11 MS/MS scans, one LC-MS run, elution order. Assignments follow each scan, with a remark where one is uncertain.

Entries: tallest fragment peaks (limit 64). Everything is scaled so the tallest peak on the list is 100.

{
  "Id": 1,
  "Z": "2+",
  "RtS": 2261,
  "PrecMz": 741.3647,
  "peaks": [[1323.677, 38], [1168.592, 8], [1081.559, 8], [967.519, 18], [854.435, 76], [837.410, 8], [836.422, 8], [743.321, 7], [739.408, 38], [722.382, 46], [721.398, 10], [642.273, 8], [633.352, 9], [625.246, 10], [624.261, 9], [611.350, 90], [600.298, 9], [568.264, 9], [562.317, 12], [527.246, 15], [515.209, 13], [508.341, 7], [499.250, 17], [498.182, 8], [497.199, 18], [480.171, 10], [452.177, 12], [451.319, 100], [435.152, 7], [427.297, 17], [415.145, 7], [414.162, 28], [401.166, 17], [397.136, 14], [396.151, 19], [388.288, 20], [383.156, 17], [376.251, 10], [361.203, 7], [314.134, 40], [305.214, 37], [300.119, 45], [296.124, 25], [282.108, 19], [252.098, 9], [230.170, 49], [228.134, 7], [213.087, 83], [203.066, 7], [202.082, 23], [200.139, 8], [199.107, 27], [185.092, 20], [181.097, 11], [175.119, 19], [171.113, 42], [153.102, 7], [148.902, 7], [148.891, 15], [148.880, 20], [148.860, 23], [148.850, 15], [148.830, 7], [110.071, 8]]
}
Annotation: 171.113 -> a2, 181.097 -> b2-H2O, 185.092 -> PD-CO internal, 199.107 -> b2, 200.139 -> NL-CO internal, 202.082 -> SN internal, 203.066 -> DS internal, 213.087 -> PD internal, 228.134 -> NL internal, 282.108 -> PDS-H2O internal, 296.124 -> b3-H2O, 300.119 -> PDS internal, 305.214 -> cleaved tag, 314.134 -> b3, 383.156 -> b4-H2O, 401.166 -> b4, 414.162 -> PDSN internal, 451.319 -> y1, 497.199 -> b5-H2O, 498.182 -> b5-NH3, 515.209 -> b5, 527.246 -> PDSNL internal, 611.350 -> y2, 642.273 -> PDSNLD internal, 721.398 -> y3-H2O, 722.382 -> y3-NH3, 739.408 -> y3, 743.321 -> b7, 836.422 -> y4-H2O, 837.410 -> y4-NH3, 854.435 -> y4, 967.519 -> y5, 1081.559 -> y6, 1168.592 -> y7
First choice: TPDSNLDQC[+57.0215]K[+304.2071] (confidence 0.98)
Theoretical neutral mass: 1480.7152 Da
Precursor error: -0.3 ppm
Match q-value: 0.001
Protein match: High affinity cationic amino acid transporter 1 (Slc7a1, Q09143)
Taxon: Mus musculus

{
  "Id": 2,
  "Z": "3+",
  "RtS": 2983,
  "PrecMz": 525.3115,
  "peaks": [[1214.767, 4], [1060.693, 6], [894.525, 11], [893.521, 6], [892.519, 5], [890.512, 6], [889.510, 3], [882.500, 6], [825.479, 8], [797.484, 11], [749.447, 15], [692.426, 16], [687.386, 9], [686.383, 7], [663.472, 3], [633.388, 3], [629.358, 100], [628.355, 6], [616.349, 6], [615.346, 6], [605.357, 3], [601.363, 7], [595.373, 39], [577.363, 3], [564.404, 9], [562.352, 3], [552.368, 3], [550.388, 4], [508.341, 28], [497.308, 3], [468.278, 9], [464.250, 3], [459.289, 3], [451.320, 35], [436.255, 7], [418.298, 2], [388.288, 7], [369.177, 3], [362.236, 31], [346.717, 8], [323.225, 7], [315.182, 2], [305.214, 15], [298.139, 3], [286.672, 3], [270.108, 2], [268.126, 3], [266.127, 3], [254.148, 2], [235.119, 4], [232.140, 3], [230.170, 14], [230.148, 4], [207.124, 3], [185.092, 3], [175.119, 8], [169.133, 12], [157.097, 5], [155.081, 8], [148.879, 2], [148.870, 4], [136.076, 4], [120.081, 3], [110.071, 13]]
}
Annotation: 155.081 -> GP internal, 157.097 -> VG internal, 185.092 -> PS internal, 254.148 -> GPV internal, 305.214 -> cleaved tag, 346.717 -> y4 2+, 362.236 -> b1, 451.320 -> y1, 459.289 -> b2, 464.250 -> PP[+15.9949]GPV internal, 508.341 -> y2, 577.363 -> y3-H2O, 595.373 -> y3, 601.363 -> a4, 629.358 -> b4, 692.426 -> y4, 749.447 -> y5, 797.484 -> a6, 825.479 -> b6, 882.500 -> b7
First choice: [+304.2071]-GPP[+15.9949]GPVGPSGK[+304.2071] (confidence 0.75)

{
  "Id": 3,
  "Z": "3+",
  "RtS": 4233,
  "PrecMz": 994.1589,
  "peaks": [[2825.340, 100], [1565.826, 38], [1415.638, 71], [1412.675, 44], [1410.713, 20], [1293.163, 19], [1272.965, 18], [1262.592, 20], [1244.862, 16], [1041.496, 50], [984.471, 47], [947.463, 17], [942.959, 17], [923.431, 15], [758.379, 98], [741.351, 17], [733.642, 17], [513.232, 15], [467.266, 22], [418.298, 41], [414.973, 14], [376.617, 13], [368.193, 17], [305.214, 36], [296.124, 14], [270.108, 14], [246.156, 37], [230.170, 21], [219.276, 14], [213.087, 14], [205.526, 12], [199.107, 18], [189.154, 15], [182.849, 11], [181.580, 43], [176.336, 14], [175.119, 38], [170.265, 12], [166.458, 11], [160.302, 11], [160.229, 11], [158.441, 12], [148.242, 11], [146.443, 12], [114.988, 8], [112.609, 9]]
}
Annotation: 175.119 -> y1, 246.156 -> y2, 305.214 -> cleaved tag, 418.298 -> b1, 513.232 -> PTQGE internal, 741.351 -> y7-NH3, 758.379 -> y7, 984.471 -> y9, 1041.496 -> y10, 1415.638 -> y14, 1565.826 -> b11
First choice: [+304.2071]-IVERPYSGFPDASSEGPEPTQGEAR (confidence 0.90)
Theoretical neutral mass: 2979.4535 Da
Precursor error: +0.5 ppm
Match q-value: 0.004
Protein match: Caveolae-associated protein 1 (Cavin1, O54724)
Taxon: Mus musculus

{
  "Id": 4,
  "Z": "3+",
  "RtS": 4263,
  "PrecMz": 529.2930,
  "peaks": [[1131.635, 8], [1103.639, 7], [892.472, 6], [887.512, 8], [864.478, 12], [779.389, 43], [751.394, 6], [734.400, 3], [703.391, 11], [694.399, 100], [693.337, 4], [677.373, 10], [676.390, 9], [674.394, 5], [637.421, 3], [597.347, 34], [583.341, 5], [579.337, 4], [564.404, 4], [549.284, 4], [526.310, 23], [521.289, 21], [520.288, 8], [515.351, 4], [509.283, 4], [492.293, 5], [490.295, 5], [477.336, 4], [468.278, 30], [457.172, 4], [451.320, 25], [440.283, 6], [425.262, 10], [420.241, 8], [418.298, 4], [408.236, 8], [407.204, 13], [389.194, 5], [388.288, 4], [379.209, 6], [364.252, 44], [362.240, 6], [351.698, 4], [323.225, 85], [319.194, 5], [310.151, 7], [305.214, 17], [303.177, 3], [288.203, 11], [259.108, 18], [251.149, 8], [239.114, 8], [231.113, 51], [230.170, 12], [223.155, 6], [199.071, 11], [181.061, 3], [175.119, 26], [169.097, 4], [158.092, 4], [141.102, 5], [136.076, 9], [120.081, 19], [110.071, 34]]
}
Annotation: 110.071 -> imm(H), 120.081 -> imm(F), 158.092 -> y1-NH3, 175.119 -> y1, 288.203 -> y2, 305.214 -> cleaved tag, 310.151 -> ATH internal, 407.204 -> PATH internal, 408.236 -> y3-NH3, 425.262 -> y3, 509.283 -> y4-NH3, 520.288 -> PATHI internal, 526.310 -> y4, 579.337 -> y5-H2O, 597.347 -> y5, 676.390 -> y6-H2O, 677.373 -> y6-NH3, 694.399 -> y6, 751.394 -> a4, 779.389 -> b4, 864.478 -> a5, 892.472 -> b5
First choice: [+304.2071]-Q[-17.0265]FESLPATHIR (confidence 0.70)

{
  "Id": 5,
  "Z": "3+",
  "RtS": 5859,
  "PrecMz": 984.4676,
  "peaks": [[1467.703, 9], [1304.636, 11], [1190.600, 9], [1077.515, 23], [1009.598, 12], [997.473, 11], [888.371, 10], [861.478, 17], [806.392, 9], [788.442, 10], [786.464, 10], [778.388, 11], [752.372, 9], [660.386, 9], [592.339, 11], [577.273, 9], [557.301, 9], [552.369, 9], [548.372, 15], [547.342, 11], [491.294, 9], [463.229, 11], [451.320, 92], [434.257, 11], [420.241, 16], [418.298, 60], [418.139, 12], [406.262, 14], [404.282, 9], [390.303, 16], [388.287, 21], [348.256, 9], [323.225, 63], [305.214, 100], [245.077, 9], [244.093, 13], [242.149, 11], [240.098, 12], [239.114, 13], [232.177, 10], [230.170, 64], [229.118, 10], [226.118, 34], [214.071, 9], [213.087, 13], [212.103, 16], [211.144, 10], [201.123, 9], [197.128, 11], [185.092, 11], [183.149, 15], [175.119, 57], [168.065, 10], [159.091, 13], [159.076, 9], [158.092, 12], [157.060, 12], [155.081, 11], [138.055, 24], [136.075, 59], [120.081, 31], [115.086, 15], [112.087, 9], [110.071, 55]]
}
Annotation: 112.087 -> imm(R-NH3), 136.075 -> imm(Y), 158.092 -> y1-NH3, 159.091 -> imm(W), 175.119 -> y1, 305.214 -> cleaved tag, 418.139 -> C[+57.0215]EQ internal, 491.294 -> b1, 592.339 -> b2, 660.386 -> y5, 752.372 -> b3, 788.442 -> y6, 997.473 -> b6, 1077.515 -> y8, 1190.600 -> y9, 1304.636 -> y10, 1467.703 -> y11
First choice: [+304.2071]-WTC[+57.0215]ASSSSSPQYNIC[+57.0215]EQMIQIR via the M+1 peak (confidence 0.99)
Theoretical neutral mass: 2949.3744 Da
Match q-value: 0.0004
Protein match: Cytoplasmic FMR1-interacting protein 1 (Cyfip1, Q7TMB8)
Taxon: Mus musculus

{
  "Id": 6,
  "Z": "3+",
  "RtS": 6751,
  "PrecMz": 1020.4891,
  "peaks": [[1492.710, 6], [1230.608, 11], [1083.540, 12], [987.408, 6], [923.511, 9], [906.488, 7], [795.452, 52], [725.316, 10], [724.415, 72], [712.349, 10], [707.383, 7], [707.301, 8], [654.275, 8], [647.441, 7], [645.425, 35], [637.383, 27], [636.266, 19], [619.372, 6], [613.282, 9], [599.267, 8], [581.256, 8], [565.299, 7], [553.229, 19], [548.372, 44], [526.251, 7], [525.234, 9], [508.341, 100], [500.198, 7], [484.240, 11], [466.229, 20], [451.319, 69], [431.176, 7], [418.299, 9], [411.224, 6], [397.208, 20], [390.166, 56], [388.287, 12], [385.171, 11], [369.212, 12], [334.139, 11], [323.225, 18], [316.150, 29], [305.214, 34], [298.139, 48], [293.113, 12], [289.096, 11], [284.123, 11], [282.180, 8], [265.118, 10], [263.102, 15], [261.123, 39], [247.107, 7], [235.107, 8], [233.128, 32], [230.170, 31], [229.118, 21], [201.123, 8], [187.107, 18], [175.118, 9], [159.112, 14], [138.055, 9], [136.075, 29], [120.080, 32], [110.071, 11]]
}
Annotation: 120.080 -> imm(F), 136.075 -> imm(Y), 159.112 -> SV-CO internal, 187.107 -> SV internal, 201.123 -> a2, 229.118 -> b2, 233.128 -> PY-CO internal, 235.107 -> FD-CO internal, 247.107 -> YT-H2O internal, 261.123 -> PY internal, 263.102 -> FD internal, 265.118 -> YT internal, 289.096 -> C[+57.0215]Q internal, 293.113 -> YE internal, 298.139 -> b3-H2O, 305.214 -> cleaved tag, 316.150 -> b3, 334.139 -> AFD internal, 390.166 -> PYE internal, 397.208 -> b4-H2O, 431.176 -> DSVE internal, 451.319 -> y1, 508.341 -> y2, 526.251 -> b5-H2O, 553.229 -> PYEY internal, 613.282 -> b6-H2O, 619.372 -> y3-H2O, 637.383 -> y3, 654.275 -> PYEYT internal, 707.383 -> y4-NH3, 712.349 -> b7-H2O, 724.415 -> y4, 725.316 -> PYEYTA internal, 795.452 -> y5, 906.488 -> y6-NH3, 923.511 -> y6, 1083.540 -> y7, 1230.608 -> y8, 1492.710 -> y10
First choice: LDSVESVLPYEYTAFDFC[+57.0215]QASEGK[+304.2071] (confidence 0.90)
Theoretical neutral mass: 3058.4442 Da
Precursor error: +0.4 ppm
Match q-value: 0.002
Protein match: Transmembrane 9 superfamily member 2 (Tm9sf2, P58021)
Taxon: Mus musculus

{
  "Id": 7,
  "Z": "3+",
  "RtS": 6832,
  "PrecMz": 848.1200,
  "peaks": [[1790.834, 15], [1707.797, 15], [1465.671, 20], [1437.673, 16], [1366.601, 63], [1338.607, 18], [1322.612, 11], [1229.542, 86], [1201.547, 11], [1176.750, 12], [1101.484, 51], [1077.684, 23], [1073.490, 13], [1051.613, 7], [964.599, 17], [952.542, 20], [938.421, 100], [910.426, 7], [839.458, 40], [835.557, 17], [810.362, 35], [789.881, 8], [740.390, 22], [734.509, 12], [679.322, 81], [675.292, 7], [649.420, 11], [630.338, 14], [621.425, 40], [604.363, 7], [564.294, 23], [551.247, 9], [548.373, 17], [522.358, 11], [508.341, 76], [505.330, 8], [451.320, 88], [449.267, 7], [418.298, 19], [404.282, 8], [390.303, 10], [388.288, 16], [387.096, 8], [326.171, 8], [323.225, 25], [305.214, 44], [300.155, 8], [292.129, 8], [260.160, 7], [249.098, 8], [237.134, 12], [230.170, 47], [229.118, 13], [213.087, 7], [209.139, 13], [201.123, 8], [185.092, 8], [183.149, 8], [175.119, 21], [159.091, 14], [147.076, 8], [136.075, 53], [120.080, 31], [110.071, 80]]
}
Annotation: 110.071 -> imm(H), 136.075 -> imm(Y), 209.139 -> HV-CO internal, 237.134 -> HV internal, 292.129 -> QY internal, 305.214 -> cleaved tag, 449.267 -> b2, 451.320 -> y1, 508.341 -> y2, 564.294 -> b3, 621.425 -> y3, 675.292 -> b9-NH3 2+, 679.322 -> b4, 734.509 -> y4, 789.881 -> b11 2+, 810.362 -> b5, 835.557 -> y5, 910.426 -> a6, 938.421 -> b6, 964.599 -> y6, 1073.490 -> a7, 1077.684 -> y7, 1101.484 -> b7, 1176.750 -> y8, 1201.547 -> a8, 1229.542 -> b8, 1338.607 -> a9, 1366.601 -> b9, 1437.673 -> a10, 1465.671 -> b10, 1707.797 -> b12, 1790.834 -> b13-H2O
First choice: [+304.2071]-GSN[+0.9840]DMQYQHVIETLIGK[+304.2071] (confidence 0.99)
Theoretical neutral mass: 2541.3394 Da
Precursor error: -0.5 ppm
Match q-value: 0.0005
Protein match: T-complex protein 1 subunit epsilon (Cct5, P80316)
Taxon: Mus musculus

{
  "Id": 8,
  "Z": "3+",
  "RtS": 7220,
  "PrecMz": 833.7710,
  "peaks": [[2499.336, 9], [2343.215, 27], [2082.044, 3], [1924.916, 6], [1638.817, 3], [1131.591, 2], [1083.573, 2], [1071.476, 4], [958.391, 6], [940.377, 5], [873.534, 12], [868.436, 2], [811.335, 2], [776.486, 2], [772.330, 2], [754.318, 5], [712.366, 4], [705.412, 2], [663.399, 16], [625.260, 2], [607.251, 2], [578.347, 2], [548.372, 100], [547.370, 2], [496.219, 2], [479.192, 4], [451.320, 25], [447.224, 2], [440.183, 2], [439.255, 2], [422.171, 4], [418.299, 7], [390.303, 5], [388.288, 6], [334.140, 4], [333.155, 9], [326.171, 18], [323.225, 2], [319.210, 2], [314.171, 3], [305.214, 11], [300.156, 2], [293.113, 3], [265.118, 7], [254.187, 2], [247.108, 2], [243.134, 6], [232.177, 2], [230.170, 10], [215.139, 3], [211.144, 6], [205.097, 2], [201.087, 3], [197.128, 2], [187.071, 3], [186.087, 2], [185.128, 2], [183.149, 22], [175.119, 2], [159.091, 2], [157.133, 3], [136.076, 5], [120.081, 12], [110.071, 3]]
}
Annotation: 120.081 -> imm(F), 136.076 -> imm(Y), 157.133 -> AI-CO internal, 183.149 -> LP-CO internal, 185.128 -> AI internal, 186.087 -> GQ internal, 187.071 -> GE internal, 201.087 -> EA internal, 205.097 -> FG internal, 211.144 -> LP internal, 215.139 -> EI-CO internal, 243.134 -> EI internal, 265.118 -> a2, 293.113 -> b2, 300.156 -> GEI internal, 305.214 -> cleaved tag, 314.171 -> IEA internal, 326.171 -> PID internal, 333.155 -> FGQ internal, 334.140 -> FGE internal, 422.171 -> b3-H2O, 439.255 -> LPID internal, 440.183 -> b3, 447.224 -> FGEI internal, 451.320 -> y1, 479.192 -> b4-H2O, 496.219 -> YFGQ internal, 548.372 -> y2, 607.251 -> b5-H2O, 625.260 -> b5, 663.399 -> y3, 754.318 -> b6-H2O, 772.330 -> b6, 776.486 -> y4, 811.335 -> b7-H2O, 873.534 -> y5, 940.377 -> b8-H2O, 958.391 -> b8, 1071.476 -> b9
First choice: EYFGQFGEIEAIELPIDPK[+304.2071] (confidence 0.99)
Theoretical neutral mass: 2498.2905 Da
Precursor error: +0.2 ppm
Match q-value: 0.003
Protein match: Heterogeneous nuclear ribonucleoprotein A/B (Hnrnpab, Q99020)
Taxon: Mus musculus

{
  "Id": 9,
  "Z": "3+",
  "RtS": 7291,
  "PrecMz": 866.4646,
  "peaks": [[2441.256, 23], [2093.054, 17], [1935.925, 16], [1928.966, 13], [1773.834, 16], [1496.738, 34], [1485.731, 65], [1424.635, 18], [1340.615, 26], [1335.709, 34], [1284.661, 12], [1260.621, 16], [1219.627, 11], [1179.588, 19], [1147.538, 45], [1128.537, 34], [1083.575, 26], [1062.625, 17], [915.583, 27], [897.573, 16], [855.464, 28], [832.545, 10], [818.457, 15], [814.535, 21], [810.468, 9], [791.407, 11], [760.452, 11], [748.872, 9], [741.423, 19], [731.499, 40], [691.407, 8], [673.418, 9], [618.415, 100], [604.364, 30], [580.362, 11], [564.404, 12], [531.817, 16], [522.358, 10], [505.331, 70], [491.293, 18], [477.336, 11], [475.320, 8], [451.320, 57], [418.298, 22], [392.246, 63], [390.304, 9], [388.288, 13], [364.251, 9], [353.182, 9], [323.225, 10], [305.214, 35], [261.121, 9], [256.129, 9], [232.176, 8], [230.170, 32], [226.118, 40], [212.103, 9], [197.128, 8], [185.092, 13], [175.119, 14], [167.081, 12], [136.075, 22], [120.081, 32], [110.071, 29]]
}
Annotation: 120.081 -> imm(F), 256.129 -> PAS internal, 305.214 -> cleaved tag, 364.251 -> a1, 392.246 -> b1, 451.320 -> y1, 477.336 -> a2, 505.331 -> b2, 522.358 -> y2, 673.418 -> b4, 748.872 -> y10 2+, 760.452 -> b5, 1335.709 -> b10, 1496.738 -> y10, 1928.966 -> b15, 2093.054 -> y16
First choice: [+304.2071]-SLPASLVEPDFVMTDFAK[+304.2071] with a sodium ion in place of a proton (+21.982 Da) (unlocalised) (confidence 0.90)
Protein match: Ubiquitin-like modifier-activating enzyme 1 (Uba1, Q02053)
Taxon: Mus musculus

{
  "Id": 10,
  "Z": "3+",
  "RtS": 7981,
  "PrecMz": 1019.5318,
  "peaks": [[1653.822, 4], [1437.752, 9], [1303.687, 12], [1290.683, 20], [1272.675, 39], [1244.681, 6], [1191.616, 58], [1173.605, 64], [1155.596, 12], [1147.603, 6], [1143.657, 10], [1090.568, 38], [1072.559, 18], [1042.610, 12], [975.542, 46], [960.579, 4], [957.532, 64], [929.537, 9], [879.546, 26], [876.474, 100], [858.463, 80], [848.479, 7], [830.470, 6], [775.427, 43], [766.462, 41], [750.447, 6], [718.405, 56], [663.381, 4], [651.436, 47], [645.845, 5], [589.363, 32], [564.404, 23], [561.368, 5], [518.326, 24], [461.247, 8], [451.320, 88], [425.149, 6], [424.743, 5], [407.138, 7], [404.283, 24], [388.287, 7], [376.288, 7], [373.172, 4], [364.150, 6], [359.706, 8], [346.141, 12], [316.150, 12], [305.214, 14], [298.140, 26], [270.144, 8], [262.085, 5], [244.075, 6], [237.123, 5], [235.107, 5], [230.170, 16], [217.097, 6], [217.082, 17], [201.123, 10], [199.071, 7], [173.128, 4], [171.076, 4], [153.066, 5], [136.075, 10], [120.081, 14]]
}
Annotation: 120.081 -> imm(F), 136.075 -> imm(Y), 173.128 -> TV-CO internal, 199.071 -> DT-H2O internal, 201.123 -> TV internal, 217.082 -> DT internal, 217.097 -> FS-H2O internal, 235.107 -> FS internal, 244.075 -> C[+57.0215]T-H2O internal, 262.085 -> C[+57.0215]T internal, 298.140 -> TVD-H2O internal, 305.214 -> cleaved tag, 316.150 -> TVD internal, 346.141 -> FSE-H2O internal, 364.150 -> FSE internal, 373.172 -> GTVD internal, 376.288 -> a1, 404.283 -> b1, 407.138 -> C[+57.0215]TY-H2O internal, 425.149 -> C[+57.0215]TY internal, 451.320 -> y1, 518.326 -> b2, 561.368 -> a3, 564.404 -> y2, 589.363 -> b3, 651.436 -> y3, 718.405 -> b4, 766.462 -> y4, 775.427 -> b5, 848.479 -> a6, 858.463 -> b6-H2O, 876.474 -> b6, 879.546 -> y5, 957.532 -> b7-H2O, 975.542 -> b7, 1042.610 -> y6, 1072.559 -> b8-H2O, 1090.568 -> b8, 1143.657 -> y7, 1173.605 -> b9-H2O, 1191.616 -> b9, 1272.675 -> b10-H2O, 1290.683 -> b10, 1303.687 -> y8, 1437.752 -> b11, 1653.822 -> b13
First choice: [+304.2071]-VNAEGTVDTVFSEVC[+57.0215]TYLDSLK[+304.2071] via the M+1 peak (confidence 0.99)
Theoretical neutral mass: 3054.5717 Da
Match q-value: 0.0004
Protein match: Adenylate kinase isoenzyme 1 (Ak1, Q9R0Y5)
Taxon: Mus musculus

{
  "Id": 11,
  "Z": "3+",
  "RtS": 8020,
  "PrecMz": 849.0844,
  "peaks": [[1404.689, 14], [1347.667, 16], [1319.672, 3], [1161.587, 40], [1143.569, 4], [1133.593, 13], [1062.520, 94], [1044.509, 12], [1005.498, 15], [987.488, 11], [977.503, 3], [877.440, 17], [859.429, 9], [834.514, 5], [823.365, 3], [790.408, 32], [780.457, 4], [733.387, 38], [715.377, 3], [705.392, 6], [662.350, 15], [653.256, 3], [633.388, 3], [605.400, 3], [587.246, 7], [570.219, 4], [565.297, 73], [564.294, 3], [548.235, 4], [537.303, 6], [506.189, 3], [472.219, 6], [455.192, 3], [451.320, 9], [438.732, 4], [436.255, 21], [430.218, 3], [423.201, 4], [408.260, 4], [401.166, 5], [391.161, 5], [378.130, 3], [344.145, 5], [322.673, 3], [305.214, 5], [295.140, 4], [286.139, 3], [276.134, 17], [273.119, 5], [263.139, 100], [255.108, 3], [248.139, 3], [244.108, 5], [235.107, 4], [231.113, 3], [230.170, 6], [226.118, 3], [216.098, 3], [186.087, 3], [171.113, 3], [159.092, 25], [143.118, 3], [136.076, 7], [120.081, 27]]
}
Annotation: 120.081 -> imm(F), 143.118 -> GL-CO internal, 159.092 -> imm(W), 171.113 -> GL internal, 186.087 -> QG internal, 216.098 -> SQ internal, 226.118 -> PAG internal, 244.108 -> WG internal, 248.139 -> FQ-CO internal, 255.108 -> GSQ-H2O internal, 263.139 -> y2, 273.119 -> GSQ internal, 276.134 -> FQ internal, 286.139 -> GLD internal, 305.214 -> cleaved tag, 344.145 -> LDD internal, 378.130 -> DDF internal, 391.161 -> DFQ internal, 401.166 -> GLDD internal, 408.260 -> a1, 423.201 -> FQF internal, 436.255 -> b1, 472.219 -> WGLD internal, 506.189 -> DDFQ internal, 537.303 -> a2, 565.297 -> b2, 662.350 -> b3, 705.392 -> a4, 715.377 -> b4-H2O, 733.387 -> b4, 790.408 -> b5, 859.429 -> b6-H2O, 877.440 -> b6, 977.503 -> a7, 987.488 -> b7-H2O, 1005.498 -> b7, 1044.509 -> b8-H2O, 1062.520 -> b8, 1133.593 -> a9, 1143.569 -> b9-H2O, 1161.587 -> b9, 1319.672 -> a10, 1347.667 -> b10, 1404.689 -> b11
First choice: [+304.2071]-MEPAGSQGVWGLDDFQFLPF (confidence 0.99)
Theoretical neutral mass: 2544.2320 Da
Precursor error: -0.2 ppm
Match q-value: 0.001
Protein match: Serine/threonine-protein phosphatase 2A activator (Ptpa, P58389)
Taxon: Mus musculus

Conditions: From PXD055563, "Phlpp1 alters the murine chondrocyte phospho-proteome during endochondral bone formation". In terms of species, the sample is from Mus musculus. Experimental condition: material: chondrocytes; extract: total protein (unenriched); fraction: 07. Digest: trypsin. Mass spectrometer: Orbitrap Fusion Lumos.